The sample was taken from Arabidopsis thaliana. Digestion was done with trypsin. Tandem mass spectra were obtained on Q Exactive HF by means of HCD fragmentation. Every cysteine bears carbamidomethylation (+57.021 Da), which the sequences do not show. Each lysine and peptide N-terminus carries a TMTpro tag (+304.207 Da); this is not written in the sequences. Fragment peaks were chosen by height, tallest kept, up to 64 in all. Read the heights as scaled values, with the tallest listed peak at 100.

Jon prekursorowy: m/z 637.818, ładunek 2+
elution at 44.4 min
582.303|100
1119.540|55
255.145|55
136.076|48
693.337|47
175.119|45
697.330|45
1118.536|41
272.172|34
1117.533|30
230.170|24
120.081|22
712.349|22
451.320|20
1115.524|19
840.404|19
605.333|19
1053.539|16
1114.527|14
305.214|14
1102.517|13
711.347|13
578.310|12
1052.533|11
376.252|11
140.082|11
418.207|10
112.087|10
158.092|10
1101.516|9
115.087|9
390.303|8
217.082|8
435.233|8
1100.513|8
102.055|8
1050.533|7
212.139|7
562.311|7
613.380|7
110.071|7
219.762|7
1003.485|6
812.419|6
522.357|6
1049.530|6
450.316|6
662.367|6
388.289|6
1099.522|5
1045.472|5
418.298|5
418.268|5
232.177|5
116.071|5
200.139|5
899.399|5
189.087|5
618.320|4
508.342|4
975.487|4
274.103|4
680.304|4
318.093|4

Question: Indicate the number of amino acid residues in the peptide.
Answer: 8 residues.

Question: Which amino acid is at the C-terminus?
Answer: R = arginine.

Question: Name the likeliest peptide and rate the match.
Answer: {"ASDDFYPR": "very high"}

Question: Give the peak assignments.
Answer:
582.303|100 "y4+"
1119.540|55 "n/a"
255.145|55 "y2-NH3+"
136.076|48 "imm(Y)"
693.337|47 "b4+"
175.119|45 "y1+"
697.330|45 "y5+"
1118.536|41 "n/a"
272.172|34 "y2+"
1117.533|30 "n/a"
230.170|24 "n/a"
120.081|22 "imm(F)"
712.349|22 "n/a"
451.320|20 "n/a"
1115.524|19 "n/a"
840.404|19 "b5+"
605.333|19 "n/a"
1053.539|16 "n/a"
1114.527|14 "n/a"
305.214|14 "whole tag"
1102.517|13 "n/a"
711.347|13 "n/a"
578.310|12 "b3+"
1052.533|11 "n/a"
376.252|11 "b1+"
140.082|11 "n/a"
418.207|10 "y3-NH3+"
112.087|10 "imm(R-NH3)"
158.092|10 "y1-NH3+"
1101.516|9 "b7+ M+1"
115.087|9 "n/a"
390.303|8 "n/a"
217.082|8 "n/a"
435.233|8 "y3+"
1100.513|8 "b7+"
102.055|8 "n/a"
1050.533|7 "n/a"
212.139|7 "n/a"
562.311|7 "n/a"
613.380|7 "n/a"
110.071|7 "n/a"
219.762|7 "n/a"
1003.485|6 "n/a"
812.419|6 "n/a"
522.357|6 "n/a"
1049.530|6 "n/a"
450.316|6 "n/a"
662.367|6 "n/a"
388.289|6 "n/a"
1099.522|5 "n/a"
1045.472|5 "n/a"
418.298|5 "n/a"
418.268|5 "n/a"
232.177|5 "n/a"
116.071|5 "n/a"
200.139|5 "n/a"
899.399|5 "n/a"
189.087|5 "n/a"
618.320|4 "n/a"
508.342|4 "n/a"
975.487|4 "n/a"
274.103|4 "n/a"
680.304|4 "y5-NH3+"
318.093|4 "int(SDD)"

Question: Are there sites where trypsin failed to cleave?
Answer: The peptide contains none.

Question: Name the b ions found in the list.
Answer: b1, b3, b4, b5 and b7.